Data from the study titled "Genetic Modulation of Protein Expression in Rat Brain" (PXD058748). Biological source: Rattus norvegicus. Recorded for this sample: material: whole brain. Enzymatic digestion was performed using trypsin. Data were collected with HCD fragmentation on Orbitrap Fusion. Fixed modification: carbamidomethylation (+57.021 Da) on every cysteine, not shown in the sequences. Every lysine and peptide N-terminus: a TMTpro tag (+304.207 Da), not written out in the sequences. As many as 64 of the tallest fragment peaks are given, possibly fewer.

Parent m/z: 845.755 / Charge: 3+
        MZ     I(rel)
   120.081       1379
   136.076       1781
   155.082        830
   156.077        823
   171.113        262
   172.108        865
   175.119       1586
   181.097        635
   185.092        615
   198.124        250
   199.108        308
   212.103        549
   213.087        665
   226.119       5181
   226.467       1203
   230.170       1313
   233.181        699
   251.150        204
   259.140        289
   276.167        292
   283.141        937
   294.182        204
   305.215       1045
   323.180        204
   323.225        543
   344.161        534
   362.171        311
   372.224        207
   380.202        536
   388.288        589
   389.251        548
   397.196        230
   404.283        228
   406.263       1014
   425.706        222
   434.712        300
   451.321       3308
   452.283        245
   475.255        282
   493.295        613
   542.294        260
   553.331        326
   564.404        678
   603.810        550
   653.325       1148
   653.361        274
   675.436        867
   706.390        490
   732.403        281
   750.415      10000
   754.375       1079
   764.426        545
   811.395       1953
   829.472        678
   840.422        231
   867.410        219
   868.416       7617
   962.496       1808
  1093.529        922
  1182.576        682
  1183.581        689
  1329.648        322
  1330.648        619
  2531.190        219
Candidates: {"TSCTGGPQLFGYPDPTYLTR": "99%"}
Calculated monoisotopic mass: 2534.2436 Da; Backbone bonds with an ion: 15 of 19; Species: Rattus norvegicus; Neutral mass: 2534.243 Da; Order not fixed by the main ion series: P7-Q8, G11-Y12, P13-D14, T16-Y17
Interpreted peaks: {"Imm-F": 120.081, "Imm-Y": 136.076, "GP internal": 155.082, "PT-CO internal": 171.113, "y1": 175.119, "PT-H2O internal": 181.097, "PD-CO internal": 185.092, "PQ-CO internal": 198.124, "PT internal": 199.108, "GGP internal": 212.103, "PD internal": 213.087, "PQ internal": 226.119, "y2-NH3": 259.140, "y2": 276.167, "GPQ internal": 283.141, "whole tag": 305.215, "PTY-H2O internal": 344.161, "PTY internal": 362.171, "y3-NH3": 372.224, "y3": 389.251, "b1": 406.263, "PTYL internal": 475.255, "b2": 493.295, "b3": 653.325, "y5": 653.361, "y6-H2O": 732.403, "y6": 750.415, "b4": 754.375, "b5": 811.395, "a6": 840.422, "b6": 868.416, "y8": 962.496, "b8": 1093.529, "y10": 1182.576, "y10 13C": 1183.581, "y11": 1329.648}